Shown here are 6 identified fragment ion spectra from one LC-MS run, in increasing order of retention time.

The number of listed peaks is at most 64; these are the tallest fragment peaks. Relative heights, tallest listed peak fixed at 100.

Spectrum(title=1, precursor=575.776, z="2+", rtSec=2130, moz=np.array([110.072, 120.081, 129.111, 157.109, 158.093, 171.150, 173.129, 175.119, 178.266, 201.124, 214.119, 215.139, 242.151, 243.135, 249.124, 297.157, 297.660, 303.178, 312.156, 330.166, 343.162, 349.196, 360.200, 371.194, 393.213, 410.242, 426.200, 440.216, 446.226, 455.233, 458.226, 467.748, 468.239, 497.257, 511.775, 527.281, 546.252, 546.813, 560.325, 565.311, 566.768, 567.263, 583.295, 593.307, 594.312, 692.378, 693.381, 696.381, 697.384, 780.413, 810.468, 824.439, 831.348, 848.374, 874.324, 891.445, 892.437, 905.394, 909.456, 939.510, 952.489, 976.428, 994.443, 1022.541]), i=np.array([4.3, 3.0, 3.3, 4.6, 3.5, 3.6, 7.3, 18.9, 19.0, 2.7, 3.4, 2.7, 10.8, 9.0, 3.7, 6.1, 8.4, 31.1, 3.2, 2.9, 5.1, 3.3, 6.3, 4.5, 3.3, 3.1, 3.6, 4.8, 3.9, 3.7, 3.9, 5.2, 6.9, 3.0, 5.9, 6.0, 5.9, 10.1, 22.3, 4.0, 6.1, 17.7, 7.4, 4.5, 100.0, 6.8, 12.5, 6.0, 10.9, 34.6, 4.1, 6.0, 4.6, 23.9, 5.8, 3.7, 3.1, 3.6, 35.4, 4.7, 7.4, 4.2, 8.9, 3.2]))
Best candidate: RPC(+57.02)FATDGAR
Posterior probability: 0.90
Intensity explained: 22% | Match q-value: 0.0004 | Organism: Rhizobium etli | Precursor neutral mass: 1149.537 Da
Assigned peaks: immonium F (120.081), y1-18 (157.109), y1-17 (158.093), y1 (175.119), y3 (303.178), parent-18^2 (566.768), parent-17^2 (567.263), b7-17 (831.348), b7 (848.374), b8 (905.394), b9 (976.428), y9 (994.443)
Further peaks fit a co-eluting peptide: GAIESVPHGQR (2+, m/z 575.80): b3 (242.151), y3 (360.200), b4 (371.194), b5 (458.226), y4 (497.257), y5 (594.312), y6 (693.381), y7 (780.413), y8 (909.456), y9 (1022.541)

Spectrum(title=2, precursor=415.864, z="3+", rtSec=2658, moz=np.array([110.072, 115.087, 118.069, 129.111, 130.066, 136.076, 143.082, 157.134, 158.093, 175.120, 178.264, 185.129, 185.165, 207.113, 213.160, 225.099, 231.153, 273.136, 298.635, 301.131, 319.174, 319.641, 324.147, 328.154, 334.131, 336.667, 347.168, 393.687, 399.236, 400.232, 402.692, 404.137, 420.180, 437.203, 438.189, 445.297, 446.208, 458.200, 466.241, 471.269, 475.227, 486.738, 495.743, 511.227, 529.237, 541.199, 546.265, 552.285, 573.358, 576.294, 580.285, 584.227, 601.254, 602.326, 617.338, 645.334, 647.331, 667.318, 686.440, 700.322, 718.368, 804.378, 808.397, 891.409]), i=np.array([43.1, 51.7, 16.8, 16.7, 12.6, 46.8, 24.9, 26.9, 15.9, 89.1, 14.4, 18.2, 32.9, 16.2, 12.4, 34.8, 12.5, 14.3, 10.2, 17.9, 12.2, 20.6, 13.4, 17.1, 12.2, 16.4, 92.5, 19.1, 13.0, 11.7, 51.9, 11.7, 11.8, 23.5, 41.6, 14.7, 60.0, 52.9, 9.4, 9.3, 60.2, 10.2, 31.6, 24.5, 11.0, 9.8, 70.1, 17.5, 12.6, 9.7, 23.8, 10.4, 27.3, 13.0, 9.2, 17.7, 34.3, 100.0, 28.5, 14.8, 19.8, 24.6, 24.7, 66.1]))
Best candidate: NWHYVAQGDR
Posterior probability: 0.99
Intensity explained: 39% | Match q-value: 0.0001 | Organism: Rhizobium etli | Precursor neutral mass: 1244.570 Da
Assigned peaks: immonium H (110.072), immonium Y (136.076), y1-17 (158.093), y1 (175.120), a2 (273.136), b2 (301.131), y3 (347.168), b3-18 (420.180), b3 (438.189), y4-17 (458.200), y4 (475.227), y5-17 (529.237), y5 (546.265), b4-17 (584.227), b4 (601.254), y6 (645.334), b5 (700.322), y7 (808.397)
Further peaks fit a co-eluting peptide: AALVSHSNFGSR (3+, m/z 415.88): b2 (143.082), y3 (319.174), y4 (466.241), y5 (580.285), y6 (667.318), y7 (804.378), y8 (891.409)

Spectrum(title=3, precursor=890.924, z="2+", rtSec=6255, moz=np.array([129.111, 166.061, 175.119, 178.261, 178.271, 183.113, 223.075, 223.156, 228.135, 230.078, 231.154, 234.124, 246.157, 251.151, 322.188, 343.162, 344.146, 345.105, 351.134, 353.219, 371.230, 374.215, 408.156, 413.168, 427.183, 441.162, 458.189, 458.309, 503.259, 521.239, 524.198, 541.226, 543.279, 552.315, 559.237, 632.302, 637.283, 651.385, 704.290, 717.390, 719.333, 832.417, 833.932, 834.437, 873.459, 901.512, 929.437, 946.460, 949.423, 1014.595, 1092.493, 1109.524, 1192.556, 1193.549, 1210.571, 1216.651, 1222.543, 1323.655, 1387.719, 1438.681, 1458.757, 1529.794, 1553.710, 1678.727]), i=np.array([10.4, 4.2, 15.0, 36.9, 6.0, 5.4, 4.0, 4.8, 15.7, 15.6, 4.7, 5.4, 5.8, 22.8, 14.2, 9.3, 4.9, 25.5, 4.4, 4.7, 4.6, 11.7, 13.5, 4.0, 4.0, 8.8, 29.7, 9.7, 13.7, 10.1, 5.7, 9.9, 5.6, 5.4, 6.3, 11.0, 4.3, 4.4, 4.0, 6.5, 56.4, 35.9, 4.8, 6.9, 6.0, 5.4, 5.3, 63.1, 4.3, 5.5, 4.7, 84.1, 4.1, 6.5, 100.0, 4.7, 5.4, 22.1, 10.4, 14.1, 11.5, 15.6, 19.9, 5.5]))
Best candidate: INDDLTYNLSEEQAR
Posterior probability: 0.99
Intensity explained: 66% | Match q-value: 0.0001 | Organism: Rhizobium etli | Precursor neutral mass: 1779.833 Da
Assigned peaks: y1 (175.119), b2 (228.135), int(ND) (230.078), y2 (246.157), b3 (343.162), int(DDL) (344.146), int(NDD) (345.105), y3 (374.215), b4-17 (441.162), b4 (458.189), y4 (503.259), y5 (632.302), y6 (719.333), y7 (832.417), y8-17 (929.437), y8 (946.460), b8 (949.423), y9-17 (1092.493), y9 (1109.524), y10-18 (1192.556), y10-17 (1193.549), y10 (1210.571), y11 (1323.655), y12 (1438.681), y13 (1553.710)

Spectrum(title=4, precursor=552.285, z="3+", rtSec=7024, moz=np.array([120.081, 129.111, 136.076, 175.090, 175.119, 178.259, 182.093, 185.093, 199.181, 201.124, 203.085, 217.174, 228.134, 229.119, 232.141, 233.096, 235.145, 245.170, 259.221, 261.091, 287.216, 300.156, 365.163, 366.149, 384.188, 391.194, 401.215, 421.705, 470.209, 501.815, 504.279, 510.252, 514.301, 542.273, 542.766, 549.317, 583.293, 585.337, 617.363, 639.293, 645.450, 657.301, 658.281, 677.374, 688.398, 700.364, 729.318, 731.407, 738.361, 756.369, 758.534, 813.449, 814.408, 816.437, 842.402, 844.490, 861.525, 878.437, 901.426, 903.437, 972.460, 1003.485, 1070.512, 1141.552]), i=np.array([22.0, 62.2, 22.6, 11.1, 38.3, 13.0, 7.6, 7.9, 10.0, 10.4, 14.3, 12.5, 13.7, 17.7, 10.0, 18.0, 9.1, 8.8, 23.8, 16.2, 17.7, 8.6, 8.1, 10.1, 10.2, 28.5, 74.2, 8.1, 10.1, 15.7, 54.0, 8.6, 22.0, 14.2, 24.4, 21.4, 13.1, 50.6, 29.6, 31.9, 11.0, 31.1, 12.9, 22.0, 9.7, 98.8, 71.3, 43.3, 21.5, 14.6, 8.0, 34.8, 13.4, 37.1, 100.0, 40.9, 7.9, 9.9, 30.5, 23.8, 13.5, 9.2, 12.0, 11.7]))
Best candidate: EDRGEAALLDALPER
Posterior probability: 0.98
Intensity explained: 38% | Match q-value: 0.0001 | Organism: Rhizobium etli | Precursor neutral mass: 1653.833 Da
Assigned peaks: y1 (175.119), int(LDA) (300.156), b7^2 (365.163), y3-17 (384.188), y3 (401.215), b8^2 (421.705), y4 (514.301), y5 (585.337), b6 (658.281), y6 (700.364), b7 (729.318), y7 (813.449), a8 (814.408), b8 (842.402), b10 (1070.512), b11 (1141.552)

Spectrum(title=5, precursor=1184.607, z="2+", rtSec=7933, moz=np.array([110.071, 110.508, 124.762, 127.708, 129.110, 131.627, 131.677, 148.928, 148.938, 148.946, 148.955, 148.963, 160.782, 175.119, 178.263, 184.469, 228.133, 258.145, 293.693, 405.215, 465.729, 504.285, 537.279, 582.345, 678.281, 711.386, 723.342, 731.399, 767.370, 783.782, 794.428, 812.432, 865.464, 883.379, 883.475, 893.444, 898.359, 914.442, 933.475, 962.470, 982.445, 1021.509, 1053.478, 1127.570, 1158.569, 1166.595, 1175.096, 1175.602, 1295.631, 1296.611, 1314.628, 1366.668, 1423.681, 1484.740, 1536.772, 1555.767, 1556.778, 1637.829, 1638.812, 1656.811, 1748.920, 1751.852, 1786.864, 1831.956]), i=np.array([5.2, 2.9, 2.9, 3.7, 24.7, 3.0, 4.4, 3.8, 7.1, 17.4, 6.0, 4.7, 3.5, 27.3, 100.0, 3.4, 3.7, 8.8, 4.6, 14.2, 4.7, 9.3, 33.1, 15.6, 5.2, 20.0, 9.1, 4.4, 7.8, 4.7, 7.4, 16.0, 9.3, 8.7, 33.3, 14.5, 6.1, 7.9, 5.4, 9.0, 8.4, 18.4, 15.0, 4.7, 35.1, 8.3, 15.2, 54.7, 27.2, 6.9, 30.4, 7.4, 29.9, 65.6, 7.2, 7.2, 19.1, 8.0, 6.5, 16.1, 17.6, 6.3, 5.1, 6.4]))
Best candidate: SGIFVLNTLGAHHQAVADAFSGR
Posterior probability: 0.99
Intensity explained: 36% | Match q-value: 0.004 | Organism: Rhizobium etli | Precursor neutral mass: 2367.199 Da
Assigned peaks: immonium H (110.071), y1 (175.119), b3 (258.145), b4 (405.215), b5 (504.285), y5 (537.279), y7 (723.342), b7 (731.399), y9 (893.444), y10 (1021.509), y11 (1158.569), parent-18^2 (1175.602), y12 (1295.631), y13 (1366.668), y14 (1423.681), y15 (1536.772), y16 (1637.829), y17 (1751.852), b18 (1831.956)

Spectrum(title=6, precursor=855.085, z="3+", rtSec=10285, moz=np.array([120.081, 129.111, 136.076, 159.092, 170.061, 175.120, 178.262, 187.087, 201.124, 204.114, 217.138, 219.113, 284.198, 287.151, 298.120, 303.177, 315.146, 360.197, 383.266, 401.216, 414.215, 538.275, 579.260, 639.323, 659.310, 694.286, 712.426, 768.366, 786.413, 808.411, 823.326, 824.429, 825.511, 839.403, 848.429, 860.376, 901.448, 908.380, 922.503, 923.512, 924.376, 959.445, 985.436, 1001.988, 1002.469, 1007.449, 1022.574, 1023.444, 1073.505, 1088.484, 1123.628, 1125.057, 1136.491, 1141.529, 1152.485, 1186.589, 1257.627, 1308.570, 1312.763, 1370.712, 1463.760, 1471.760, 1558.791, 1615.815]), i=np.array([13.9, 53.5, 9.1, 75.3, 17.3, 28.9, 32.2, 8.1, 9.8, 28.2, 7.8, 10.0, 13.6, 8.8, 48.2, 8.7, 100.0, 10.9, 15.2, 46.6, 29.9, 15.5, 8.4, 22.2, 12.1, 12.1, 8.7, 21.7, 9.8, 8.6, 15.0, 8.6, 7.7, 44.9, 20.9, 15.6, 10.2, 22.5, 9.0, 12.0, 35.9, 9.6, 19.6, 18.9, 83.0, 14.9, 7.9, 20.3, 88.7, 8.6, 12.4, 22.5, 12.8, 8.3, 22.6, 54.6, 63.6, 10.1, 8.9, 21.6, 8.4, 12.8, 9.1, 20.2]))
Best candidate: WQVFGGSWGSTLALAYAETHPER
Posterior probability: 0.99
Intensity explained: 62% | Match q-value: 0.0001 | Organism: Rhizobium etli | Precursor neutral mass: 2562.233 Da
Assigned peaks: immonium F (120.081), immonium Y (136.076), immonium W (159.092), y1 (175.120), a2 (287.151), b2-17 (298.120), b2 (315.146), y3 (401.216), b3 (414.215), y4 (538.275), y5 (639.323), y6 (768.366), y15^2 (808.411), y7 (839.403), y16^2 (901.448), y8-17 (985.436), y19^2 (1001.988), y8 (1002.469), y9 (1073.505), y21^2 (1125.057), y10 (1186.589), y11 (1257.627), y12 (1370.712), y13 (1471.760), y14 (1558.791), y15 (1615.815)

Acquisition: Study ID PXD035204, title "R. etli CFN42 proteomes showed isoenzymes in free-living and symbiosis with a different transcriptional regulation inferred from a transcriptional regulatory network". The sample originates from Rhizobium etli CFN 42. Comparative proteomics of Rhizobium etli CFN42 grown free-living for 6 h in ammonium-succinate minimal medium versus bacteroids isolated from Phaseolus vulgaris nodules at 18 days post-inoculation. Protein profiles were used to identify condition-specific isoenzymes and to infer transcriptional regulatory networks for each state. Sample details: strain: CFN42; material: free-living cells; setting: free-living culture; time: 6 h growth; medium: minimal medium with ammonium chloride and succinate. Cleavage enzyme: trypsin. The peptide ions were fragmented by HCD; the mass spectrometer was LTQ.